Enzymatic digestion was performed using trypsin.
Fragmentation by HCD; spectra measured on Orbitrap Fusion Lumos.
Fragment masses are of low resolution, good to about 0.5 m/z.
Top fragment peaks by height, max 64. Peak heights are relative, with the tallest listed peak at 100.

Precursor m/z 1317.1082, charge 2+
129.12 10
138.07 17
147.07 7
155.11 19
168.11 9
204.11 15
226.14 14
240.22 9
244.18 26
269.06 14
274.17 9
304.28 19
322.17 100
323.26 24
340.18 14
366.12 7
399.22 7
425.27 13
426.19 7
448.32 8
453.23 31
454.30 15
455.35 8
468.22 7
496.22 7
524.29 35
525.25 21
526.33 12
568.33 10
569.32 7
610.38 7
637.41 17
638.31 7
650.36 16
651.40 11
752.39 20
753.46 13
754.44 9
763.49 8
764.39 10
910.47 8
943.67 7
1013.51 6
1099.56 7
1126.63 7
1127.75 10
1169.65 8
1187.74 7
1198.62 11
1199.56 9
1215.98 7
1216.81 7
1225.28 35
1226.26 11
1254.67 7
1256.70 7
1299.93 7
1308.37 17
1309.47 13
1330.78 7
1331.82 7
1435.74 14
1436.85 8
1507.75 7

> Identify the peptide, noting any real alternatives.
AIHMALDCCGIAGPLEQFISDTCPK (prob. 0.90)

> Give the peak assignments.
y1-H2O 129.12
y1 147.07
b2-NH3 168.11
y2-H2O 226.14
y2 244.18
b3-H2O 304.28
b3 322.17
a4 425.27
y4 448.32
b4 453.23
a5 496.22
b5 524.29
b6 637.41
b6 M+1 638.31
y6 650.36
b7 752.39
y7 763.49
y8 910.47
b12 1199.56
y23 2+ 1225.28
b13 1256.70
p-H2O 2+ 1308.37

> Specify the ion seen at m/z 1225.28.
The peak at m/z 1225.28 is y23 2+: the last 23 residues (HMALDCCGIAGPLEQFISDTCPK), charge 2+.

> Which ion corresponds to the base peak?
It is b3 at m/z 322.17: the first 3 residues (AIH), charge 1+.